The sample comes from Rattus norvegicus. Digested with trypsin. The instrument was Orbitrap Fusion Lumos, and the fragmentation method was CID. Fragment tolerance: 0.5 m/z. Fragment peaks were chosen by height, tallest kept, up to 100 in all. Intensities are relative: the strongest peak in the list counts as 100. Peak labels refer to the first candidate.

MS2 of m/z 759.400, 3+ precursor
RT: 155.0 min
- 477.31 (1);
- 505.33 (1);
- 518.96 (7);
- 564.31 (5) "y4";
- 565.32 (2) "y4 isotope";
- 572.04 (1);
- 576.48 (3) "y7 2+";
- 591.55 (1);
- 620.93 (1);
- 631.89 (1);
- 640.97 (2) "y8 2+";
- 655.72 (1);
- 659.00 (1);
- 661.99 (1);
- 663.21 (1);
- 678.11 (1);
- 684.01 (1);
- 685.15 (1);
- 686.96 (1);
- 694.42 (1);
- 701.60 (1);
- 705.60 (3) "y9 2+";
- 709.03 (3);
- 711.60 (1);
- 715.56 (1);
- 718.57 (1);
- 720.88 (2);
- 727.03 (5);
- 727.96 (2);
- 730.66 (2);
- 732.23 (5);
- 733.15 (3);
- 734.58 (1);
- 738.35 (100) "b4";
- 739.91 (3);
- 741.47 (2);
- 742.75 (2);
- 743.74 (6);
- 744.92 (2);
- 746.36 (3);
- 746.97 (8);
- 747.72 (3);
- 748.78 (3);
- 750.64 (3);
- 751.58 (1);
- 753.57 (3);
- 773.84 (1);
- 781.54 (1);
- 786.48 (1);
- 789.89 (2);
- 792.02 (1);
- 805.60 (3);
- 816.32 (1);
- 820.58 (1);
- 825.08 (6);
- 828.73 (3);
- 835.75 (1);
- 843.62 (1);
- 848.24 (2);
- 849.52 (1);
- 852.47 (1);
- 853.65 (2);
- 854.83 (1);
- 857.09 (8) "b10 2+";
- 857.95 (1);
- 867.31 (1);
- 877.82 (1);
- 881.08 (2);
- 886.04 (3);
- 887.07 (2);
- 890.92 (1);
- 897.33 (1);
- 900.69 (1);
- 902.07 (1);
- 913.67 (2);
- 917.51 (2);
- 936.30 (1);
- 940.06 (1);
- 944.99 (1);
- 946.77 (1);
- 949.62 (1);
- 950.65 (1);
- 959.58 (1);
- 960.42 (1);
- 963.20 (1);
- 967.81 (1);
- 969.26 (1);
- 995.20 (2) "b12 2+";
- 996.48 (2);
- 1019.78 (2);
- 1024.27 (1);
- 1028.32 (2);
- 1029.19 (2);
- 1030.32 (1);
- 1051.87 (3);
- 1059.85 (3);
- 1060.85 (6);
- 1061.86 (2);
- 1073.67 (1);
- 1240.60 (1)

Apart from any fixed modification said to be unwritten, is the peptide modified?
Yep: a TMT 6/10/11-plex tag on the N-terminus, oxidation on M4 and a TMT 6/10/11-plex tag on K9.

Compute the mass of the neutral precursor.
From (m/z − 1.00728) × 3 we get 2275.178 Da.

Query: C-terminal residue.
It is arginine (R).

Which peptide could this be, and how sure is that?
(tmt)-LTFM(ox)EEEDK(tmt)DLYIR, very strong, 98%

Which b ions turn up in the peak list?
b4, b10 and b12.